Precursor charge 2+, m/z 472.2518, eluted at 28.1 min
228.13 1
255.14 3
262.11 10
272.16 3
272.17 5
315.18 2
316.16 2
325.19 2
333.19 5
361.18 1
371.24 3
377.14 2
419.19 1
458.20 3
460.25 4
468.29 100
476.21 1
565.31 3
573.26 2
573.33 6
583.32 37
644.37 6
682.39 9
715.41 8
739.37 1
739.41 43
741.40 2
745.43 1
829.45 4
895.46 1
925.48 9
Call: GFGVN[Deamidated]PVPR (confident)
Error: -3.5 ppm
Explained intensity: 79%
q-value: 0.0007
Source protein: TonB-dependent receptor (CCNA_02910, A0A0H3CBS1)
Residues: 866-874
Taxon: Caulobacter vibrioides
Residues the ladder does not order: G1-F2, P8-R9
Explained peaks: 255.14: y2-NH3, 262.11: b3, 272.17: y2, 333.19: a4, 361.18: b4, 371.24: y3, 419.19: internal FGVN[Deamidated], 458.20: b5-H2O, 468.29: y4, 476.21: b5, 573.26: b6, 583.32: y5, 682.39: y6, 739.41: y7

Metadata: The sample was prepared from Caulobacter vibrioides NA1000. Proteolytic enzyme: trypsin. The measurements were made on timsTOF Pro.